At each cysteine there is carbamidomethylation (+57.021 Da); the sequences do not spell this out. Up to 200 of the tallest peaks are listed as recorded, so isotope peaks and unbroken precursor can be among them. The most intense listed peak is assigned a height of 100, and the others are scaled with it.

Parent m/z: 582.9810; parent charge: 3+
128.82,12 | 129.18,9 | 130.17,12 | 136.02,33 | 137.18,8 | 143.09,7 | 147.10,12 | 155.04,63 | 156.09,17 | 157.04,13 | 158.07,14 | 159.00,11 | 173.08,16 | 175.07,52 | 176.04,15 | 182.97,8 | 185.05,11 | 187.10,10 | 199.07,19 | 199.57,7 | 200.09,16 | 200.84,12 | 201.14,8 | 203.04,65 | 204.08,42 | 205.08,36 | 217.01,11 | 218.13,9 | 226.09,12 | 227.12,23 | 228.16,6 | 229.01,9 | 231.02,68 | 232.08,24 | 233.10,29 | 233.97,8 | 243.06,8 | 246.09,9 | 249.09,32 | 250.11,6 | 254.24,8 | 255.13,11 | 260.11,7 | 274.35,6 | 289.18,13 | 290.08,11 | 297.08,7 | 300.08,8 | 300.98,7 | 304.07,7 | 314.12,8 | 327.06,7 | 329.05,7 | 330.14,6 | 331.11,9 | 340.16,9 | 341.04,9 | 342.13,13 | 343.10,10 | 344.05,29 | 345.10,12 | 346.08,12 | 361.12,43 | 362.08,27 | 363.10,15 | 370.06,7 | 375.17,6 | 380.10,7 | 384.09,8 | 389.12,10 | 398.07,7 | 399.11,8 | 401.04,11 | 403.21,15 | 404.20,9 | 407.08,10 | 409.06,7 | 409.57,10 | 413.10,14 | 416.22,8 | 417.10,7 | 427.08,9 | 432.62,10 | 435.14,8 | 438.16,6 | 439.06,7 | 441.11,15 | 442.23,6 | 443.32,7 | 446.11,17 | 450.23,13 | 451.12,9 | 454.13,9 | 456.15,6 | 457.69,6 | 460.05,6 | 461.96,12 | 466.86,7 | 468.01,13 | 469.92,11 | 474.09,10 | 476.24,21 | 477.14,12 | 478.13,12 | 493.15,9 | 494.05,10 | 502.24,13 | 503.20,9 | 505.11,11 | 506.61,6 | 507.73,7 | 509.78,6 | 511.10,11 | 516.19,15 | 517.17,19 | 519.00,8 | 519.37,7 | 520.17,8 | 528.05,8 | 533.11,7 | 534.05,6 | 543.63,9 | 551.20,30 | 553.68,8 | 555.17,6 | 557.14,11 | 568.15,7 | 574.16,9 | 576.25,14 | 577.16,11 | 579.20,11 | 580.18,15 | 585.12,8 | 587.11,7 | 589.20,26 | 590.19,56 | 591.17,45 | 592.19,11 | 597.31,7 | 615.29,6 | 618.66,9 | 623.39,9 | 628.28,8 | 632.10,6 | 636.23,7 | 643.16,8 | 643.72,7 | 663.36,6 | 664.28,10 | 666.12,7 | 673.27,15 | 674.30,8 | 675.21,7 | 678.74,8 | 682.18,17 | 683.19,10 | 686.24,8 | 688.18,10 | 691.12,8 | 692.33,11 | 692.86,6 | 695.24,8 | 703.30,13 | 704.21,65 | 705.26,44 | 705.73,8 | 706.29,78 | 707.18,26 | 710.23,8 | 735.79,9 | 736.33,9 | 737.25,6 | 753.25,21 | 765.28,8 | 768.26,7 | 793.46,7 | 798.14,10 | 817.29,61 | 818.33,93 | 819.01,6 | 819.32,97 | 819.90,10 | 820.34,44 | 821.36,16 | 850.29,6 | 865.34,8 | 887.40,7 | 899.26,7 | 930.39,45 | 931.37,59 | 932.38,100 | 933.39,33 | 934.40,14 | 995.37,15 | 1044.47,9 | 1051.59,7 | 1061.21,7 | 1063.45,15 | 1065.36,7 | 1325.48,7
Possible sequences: {"YISPELNNLADKIEK": "90%"}
Modifications: none | Calculated mass: 1745.9200 Da | Precursor error: +0.7 ppm | Bond coverage: 9 of 14 | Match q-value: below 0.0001 | Source protein: PLD phosphodiesterase domain-containing protein (Tery_2555, Q111R8) | Taxon: Trichodesmium erythraeum | Precursor neutral mass: 1745.921 Da
Explained peaks: Y immonium at 136.02, y1 at 147.10, a2 at 249.09, y3 at 389.12, y4 at 517.17, y10^2 at 579.20, b5 at 590.19, y11^2 at 643.72, y12^2 at 692.33, y6 or b6 at 703.30, y13^2 at 735.79, b7 at 817.29, y8 at 930.39, b8 at 931.37, y9 or b9 at 1044.47

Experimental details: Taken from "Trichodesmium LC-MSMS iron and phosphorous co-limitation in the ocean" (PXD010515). Source species: Trichodesmium erythraeum IMS101. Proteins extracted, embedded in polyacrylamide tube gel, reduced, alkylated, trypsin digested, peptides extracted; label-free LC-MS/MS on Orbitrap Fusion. Sample details: strain: IMS101. enzyme=trypsin. The instrument was Orbitrap Fusion. The fragment scans are low resolution (about ±0.5 m/z).